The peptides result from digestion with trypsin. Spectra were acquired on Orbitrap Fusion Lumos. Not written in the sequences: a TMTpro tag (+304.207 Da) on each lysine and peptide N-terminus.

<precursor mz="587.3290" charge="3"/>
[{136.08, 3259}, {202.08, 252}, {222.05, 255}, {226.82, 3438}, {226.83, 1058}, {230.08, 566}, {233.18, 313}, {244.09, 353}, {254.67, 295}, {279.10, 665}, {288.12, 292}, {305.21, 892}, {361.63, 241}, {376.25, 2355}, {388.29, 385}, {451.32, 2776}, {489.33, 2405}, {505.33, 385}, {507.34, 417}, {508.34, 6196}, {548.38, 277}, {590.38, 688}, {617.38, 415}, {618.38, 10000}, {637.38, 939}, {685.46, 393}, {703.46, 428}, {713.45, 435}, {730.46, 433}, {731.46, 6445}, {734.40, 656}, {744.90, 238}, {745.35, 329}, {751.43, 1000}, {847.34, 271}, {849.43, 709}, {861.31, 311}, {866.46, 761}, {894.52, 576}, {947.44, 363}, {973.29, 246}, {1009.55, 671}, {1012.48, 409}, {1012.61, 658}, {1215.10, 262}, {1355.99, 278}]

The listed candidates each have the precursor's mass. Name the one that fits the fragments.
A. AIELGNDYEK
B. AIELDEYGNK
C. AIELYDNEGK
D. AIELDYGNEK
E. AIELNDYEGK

C
Match counts for b and y ions: 5 for A, 5 for B, 12 for C, 7 for D and 8 for E.

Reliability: confident, 99%
Peak annotations:
451.32,y1
508.34,y2
254.67,y2^2
637.38,y3
751.43,y4
866.46,y5
376.25,b1
489.33,b2
618.38,b3
731.46,b4
894.52,b5
1009.55,b6
734.40,y4-NH3
849.43,y5-NH3
1012.48,y6-NH3
713.45,b4-H2O
590.38,a3
703.46,a4
202.08,internal-DN-CO
230.08,internal-DN
244.09,internal-NE
279.10,internal-YD
136.08,immonium Y
305.21,cleaved tag